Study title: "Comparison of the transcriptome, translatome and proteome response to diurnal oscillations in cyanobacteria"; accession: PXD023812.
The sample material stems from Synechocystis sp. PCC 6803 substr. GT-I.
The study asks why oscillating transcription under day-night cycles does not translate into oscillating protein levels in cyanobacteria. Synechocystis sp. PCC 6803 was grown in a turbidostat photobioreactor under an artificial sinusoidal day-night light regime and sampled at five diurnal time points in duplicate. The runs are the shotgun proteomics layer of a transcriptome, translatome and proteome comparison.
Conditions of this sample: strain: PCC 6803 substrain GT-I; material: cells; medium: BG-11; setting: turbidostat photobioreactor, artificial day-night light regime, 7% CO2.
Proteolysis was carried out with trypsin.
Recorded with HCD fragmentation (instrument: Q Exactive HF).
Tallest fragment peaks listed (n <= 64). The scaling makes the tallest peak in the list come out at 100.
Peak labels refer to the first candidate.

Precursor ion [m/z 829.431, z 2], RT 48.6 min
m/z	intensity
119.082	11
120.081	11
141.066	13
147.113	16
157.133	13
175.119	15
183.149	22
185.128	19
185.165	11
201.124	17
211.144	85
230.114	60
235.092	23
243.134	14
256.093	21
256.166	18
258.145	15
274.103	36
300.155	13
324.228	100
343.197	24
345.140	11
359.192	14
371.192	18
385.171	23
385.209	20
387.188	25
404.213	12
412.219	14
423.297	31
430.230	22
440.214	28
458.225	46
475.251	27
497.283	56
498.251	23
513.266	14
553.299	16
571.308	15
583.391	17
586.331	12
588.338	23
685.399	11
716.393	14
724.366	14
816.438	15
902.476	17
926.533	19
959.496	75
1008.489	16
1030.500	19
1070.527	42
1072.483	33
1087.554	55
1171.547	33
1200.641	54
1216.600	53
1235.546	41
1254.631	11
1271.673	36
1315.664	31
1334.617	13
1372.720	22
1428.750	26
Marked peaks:
mz,ion
141.066,b2-H2O
147.113,y1
256.093,b3-H2O
258.145,y2-H2O
274.103,b3
300.155,internal-DLA
359.192,a4
387.188,b4
404.213,y3
430.230,a5
440.214,b5-H2O
458.225,b5
475.251,y4
553.299,b6-H2O
571.308,b6
588.338,y5
716.393,y6
902.476,y7
959.496,y8
1070.527,b10
1087.554,y9
1200.641,y10
1271.673,y11
Likeliest peptide: GTDLAIQGWQLAQEK (0.99)
Calculated mass: 1656.8471 Da
Backbone bonds with an ion: 11 of 14
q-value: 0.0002
Protein: Sll5048 protein (sll5048, Q6ZET2)
Protein's organism: Synechocystis sp.